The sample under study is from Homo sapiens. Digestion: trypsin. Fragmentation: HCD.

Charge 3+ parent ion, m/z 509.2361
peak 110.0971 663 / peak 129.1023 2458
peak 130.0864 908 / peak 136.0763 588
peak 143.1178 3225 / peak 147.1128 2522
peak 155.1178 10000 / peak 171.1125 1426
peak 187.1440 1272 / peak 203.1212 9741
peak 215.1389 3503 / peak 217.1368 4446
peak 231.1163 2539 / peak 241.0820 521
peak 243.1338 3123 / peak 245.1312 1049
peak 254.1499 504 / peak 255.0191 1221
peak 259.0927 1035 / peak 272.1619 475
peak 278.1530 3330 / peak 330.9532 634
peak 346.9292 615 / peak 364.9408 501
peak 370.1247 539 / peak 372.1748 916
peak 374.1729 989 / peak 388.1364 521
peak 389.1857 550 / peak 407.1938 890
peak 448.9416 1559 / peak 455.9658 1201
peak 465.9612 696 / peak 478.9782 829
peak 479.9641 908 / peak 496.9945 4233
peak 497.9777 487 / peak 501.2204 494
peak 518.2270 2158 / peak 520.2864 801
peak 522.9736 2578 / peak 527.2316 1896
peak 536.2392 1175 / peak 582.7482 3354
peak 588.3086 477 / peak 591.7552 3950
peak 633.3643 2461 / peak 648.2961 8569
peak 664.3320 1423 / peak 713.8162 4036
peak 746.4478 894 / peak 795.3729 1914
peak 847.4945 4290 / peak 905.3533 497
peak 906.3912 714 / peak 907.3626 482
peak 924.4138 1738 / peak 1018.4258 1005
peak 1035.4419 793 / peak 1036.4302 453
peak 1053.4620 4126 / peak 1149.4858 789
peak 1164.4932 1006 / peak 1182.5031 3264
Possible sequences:
1. VMIEEEMKEEMK (99%)
Modified residues: none
Elemental formula: C63H108N14O23S3
Matched intensity: 63%
Backbone bonds with an ion: 11 of 11
Protein match: MRG/MORF4L-binding protein (MRGBP, Q9NV56)
Organism: Homo sapiens
Peak labels:
y1-18: 129.10
y1-17: 130.09
y1: 147.11
a2: 203.12
int. IE-28: 215.14
int. MI-28: 217.14
b2: 231.12
int. EE-18: 241.08
int. IE: 243.13
int. MI: 245.13
int. EE: 259.09
y2: 278.15
int. EEE-18: 370.12
int. IEE: 372.17
int. MIE: 374.17
int. EEE: 388.14
y3-18: 389.19
y3: 407.19
int. IEEE: 501.22
y4-18: 518.23
y8^2+: 527.23
y4: 536.24
y9-18^2+: 582.75
y9^2+: 591.76
y10^2+: 648.30
y5: 664.33
y11^2+: 713.82
y6: 795.37
y7: 924.41
y8-18: 1035.44
y8-17: 1036.43
y8: 1053.46
y9-18: 1164.49
y9: 1182.50